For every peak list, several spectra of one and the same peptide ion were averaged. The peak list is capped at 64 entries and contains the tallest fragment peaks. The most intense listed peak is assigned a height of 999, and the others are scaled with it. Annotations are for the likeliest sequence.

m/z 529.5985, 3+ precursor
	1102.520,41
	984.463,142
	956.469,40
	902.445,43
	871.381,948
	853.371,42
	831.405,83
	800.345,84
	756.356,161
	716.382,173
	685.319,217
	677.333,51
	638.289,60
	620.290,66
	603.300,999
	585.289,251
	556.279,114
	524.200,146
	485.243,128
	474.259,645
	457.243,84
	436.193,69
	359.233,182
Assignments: y3 (359.23), b8^2+ (436.19), a4 (457.24), y4 (474.26), b4 (485.24), b5 (556.28), y5-18 (585.29), y5 (603.30), y11^2+ (620.29), b6 (685.32), y6 (716.38), b7 (756.36), y7 (831.41), b8-18 (853.37), b8 (871.38), y8 (902.45), a9 (956.47), b9 (984.46), y10 (1102.52)
First choice: AYLHAEADIEDALR
Chance of being right: 0.99
Lower-ranked matches: nothing close
Chemical formula: C69H107N19O24
Share of listed intensity explained: 93%
Order taken from the database: A1-L3, A12-R14

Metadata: Material from Zea mays was analysed. Fragmentation was carried out by CID.